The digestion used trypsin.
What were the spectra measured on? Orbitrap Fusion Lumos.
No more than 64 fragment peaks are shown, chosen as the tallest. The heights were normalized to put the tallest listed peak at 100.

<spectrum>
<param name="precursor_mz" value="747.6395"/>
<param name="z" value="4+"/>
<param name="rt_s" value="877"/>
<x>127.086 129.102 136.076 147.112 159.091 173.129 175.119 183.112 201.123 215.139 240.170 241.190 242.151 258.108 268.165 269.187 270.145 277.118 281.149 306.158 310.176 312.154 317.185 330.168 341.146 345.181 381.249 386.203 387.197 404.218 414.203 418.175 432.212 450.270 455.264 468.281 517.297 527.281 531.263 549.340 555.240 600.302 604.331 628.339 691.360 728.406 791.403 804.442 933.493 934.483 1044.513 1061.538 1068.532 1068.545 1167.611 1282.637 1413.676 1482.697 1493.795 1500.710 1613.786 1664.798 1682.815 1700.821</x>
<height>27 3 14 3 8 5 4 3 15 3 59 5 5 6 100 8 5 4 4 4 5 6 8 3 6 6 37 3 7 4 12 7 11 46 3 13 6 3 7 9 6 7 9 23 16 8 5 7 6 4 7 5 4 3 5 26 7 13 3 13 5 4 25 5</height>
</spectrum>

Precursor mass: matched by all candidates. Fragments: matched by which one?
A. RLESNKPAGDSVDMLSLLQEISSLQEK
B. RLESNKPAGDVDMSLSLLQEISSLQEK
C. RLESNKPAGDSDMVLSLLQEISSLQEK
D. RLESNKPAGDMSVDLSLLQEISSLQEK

(B)

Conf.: 99%
Fragment matches: 127.086 b2-NH3^2+; 1282.637 b12; 1682.815 b16-H2O; 691.360 y6; 1500.710 b14; 1482.697 b14-H2O; 604.331 y5; 728.406 b6; 1413.676 b13; 600.302 b5; 804.442 y7; 1044.513 y9-NH3; 341.146 int PAGD; 555.240 int PAGDVD; 312.154 int LES-H2O; 517.297 y4; 933.493 y8; 1167.611 b11; 1613.786 b15; 1061.538 y9; 1700.821 b16; 404.218 y3; 129.102 y1-H2O; 330.168 int LES; 386.203 y3-H2O; 147.112 y1; 1068.545 b10